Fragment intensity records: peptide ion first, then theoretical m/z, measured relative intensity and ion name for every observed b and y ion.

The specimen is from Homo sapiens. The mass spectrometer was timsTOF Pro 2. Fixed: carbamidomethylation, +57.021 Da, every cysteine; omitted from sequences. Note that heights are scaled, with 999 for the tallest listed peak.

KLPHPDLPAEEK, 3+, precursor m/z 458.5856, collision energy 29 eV
405.198 <838> [y3]
449.729 <999> [y8(2+)]
476.235 <505> [y4]
476.298 <477> [b4]
485.279 <672> [b9(2+)]
518.259 <597> [y9(2+)]
573.288 <471> [y5]
623.327 <454> [y11(2+)]
686.372 <132> [y6]
801.399 <299> [y7]
801.462 <740> [b7]
898.452 <649> [y8]
969.552 <442> [b9]

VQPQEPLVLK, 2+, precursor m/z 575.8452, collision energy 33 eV
325.187 <152> [b3]
792.425 <376> [b7]
826.503 <999> [y7]
891.493 <286> [b8]
923.556 <289> [y8]
1051.615 <832> [y9]

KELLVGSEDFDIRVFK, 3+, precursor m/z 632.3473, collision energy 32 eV
364.221 <528> [b7(2+)]
371.229 <495> [b3]
428.742 <908> [b8(2+)]
484.313 <663> [b4]
486.256 <797> [b9(2+)]
583.381 <451> [b5]
706.364 <471> [y12(2+)]
727.435 <624> [b7]
762.906 <303> [y13(2+)]
801.430 <528> [b14(2+)]
819.448 <619> [y14(2+)]
856.477 <615> [b8]
874.965 <706> [b15(2+)]
883.970 <999> [y15(2+)]
971.504 <317> [b9]
1168.600 <168> [y9]

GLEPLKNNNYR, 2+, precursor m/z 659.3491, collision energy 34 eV
338.182 <999> [y2]
510.292 <604> [b5]
680.311 <461> [y5]
921.490 <724> [y7]
1018.543 <180> [y8]
1147.585 <580> [y9]

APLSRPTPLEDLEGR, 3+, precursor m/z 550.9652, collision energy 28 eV
361.183 <307> [y3]
416.214 <452> [y7(2+)]
464.740 <647> [y8(2+)]
589.294 <452> [y5]
589.314 <508> [b11(2+)]
685.357 <240> [y12(2+)]
710.378 <307> [b13(2+)]
718.337 <692> [y6]
723.415 <597> [b7]
741.899 <971> [y13(2+)]
790.426 <999> [y14(2+)]
831.421 <190> [y7]
1029.521 <502> [y9]

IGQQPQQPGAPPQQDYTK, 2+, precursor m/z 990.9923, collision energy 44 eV
427.230 <948> [b4]
652.341 <999> [b6]
654.309 <335> [y5]
780.400 <636> [b7]
782.368 <698> [y6]
877.453 <363> [b8]
879.421 <528> [y7]
976.473 <823> [y8]
1005.511 <511> [b10]
1201.585 <403> [y11]
1457.702 <159> [y13]
1554.755 <460> [y14]

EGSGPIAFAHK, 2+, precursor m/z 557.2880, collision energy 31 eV
284.172 <560> [y2]
331.125 <715> [b4]
502.277 <973> [y4]
573.314 <999> [y5]
686.398 <612> [y6]
783.451 <637> [y7]
830.404 <689> [b9]
840.473 <517> [y8]
927.505 <215> [y9]
967.463 <508> [b10]

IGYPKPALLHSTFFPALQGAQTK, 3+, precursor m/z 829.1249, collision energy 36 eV
632.336 <434> [y6]
639.864 <999> [b12(2+)]
698.367 <502> [y13(2+)]
713.398 <788> [b13(2+)]
727.414 <811> [b7]
786.932 <645> [b14(2+)]
823.438 <651> [y15(2+)]
913.510 <491> [y9]
915.499 <468> [y17(2+)]
953.582 <542> [b9]
964.025 <485> [y18(2+)]
991.549 <931> [b18(2+)]
1060.579 <314> [y10]
1076.599 <428> [y20(2+)]
1119.607 <651> [b21(2+)]
1572.857 <519> [b14]

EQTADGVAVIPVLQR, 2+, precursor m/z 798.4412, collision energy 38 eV
258.108 <316> [b2]
359.156 <456> [b3]
416.262 <307> [y3]
430.193 <346> [b4]
515.330 <236> [y4]
545.220 <266> [b5]
602.242 <229> [b6]
612.383 <956> [y5]
701.310 <411> [b7]
725.467 <500> [y6]
772.347 <422> [b8]
824.535 <465> [y7]
871.416 <177> [b9]
895.572 <999> [y8]
984.500 <212> [b10]
994.641 <385> [y9]
1051.662 <253> [y10]
1166.689 <352> [y11]
1237.726 <171> [y12]
1338.774 <244> [y13]

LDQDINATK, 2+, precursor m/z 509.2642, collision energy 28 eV
433.241 <671> [y4]
472.204 <999> [b4]
546.325 <664> [y5]
661.352 <719> [y6]
770.368 <538> [b7]
789.410 <293> [y7]
904.437 <468> [y8]